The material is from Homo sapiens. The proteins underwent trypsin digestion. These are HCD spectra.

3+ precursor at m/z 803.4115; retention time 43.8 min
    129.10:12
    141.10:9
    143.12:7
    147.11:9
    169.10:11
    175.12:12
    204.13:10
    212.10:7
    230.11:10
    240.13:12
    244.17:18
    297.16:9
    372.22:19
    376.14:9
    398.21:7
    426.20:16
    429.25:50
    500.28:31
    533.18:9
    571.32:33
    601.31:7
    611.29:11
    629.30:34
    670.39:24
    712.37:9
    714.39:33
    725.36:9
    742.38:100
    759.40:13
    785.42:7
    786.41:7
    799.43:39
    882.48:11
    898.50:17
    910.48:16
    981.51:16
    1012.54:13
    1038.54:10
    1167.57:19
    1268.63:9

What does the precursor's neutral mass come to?
Mass (neutral) 2407.213 Da, computed as (m/z − 1.00728) × 3.

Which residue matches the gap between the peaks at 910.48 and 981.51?
Observed difference: 71.03. Matching residue: alanine (A). Residue mass: 71.04.

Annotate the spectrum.
y1 +K = 147.11; y2 +G = 204.13; y4 +PA = 372.22; y5 +G = 429.25; y6 +A = 500.28; y7 +A = 571.32; y8 +V = 670.39; y9 +E = 799.43; y10 +V = 898.50; y11 +N = 1012.54; b5 = 629.30; b6 +I = 742.38; b8 +PA = 910.48; b9 +A = 981.51; b10 +G = 1038.54; b11 +E = 1167.57; b12 +T = 1268.63; y1-H2O = 129.10; b5-H2O = 611.29; b6-NH3 = 725.36; a5 = 601.31; a6 = 714.39; a8 = 882.48; internal PA-CO = 141.10; internal PA = 169.10; internal TQ-H2O = 212.10; internal TQ = 230.11; internal PAA = 240.13; internal PAAG = 297.16; internal PAAGE = 426.20

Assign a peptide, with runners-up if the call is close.
[Carbamyl]-RVENSIPAAGETQNVEVAAGPAGK
Match probability: 0.99

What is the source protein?
Spliceosome associated factor 3, U4/U6 recycling protein (SART3, Q15020), residues 646 to 669.

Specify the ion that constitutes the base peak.
Ion: b6. m/z: 742.38. Corresponds to the first 6 residues (RVENSI), charge 1+.

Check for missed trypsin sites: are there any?
Total missed: 1 (after R1).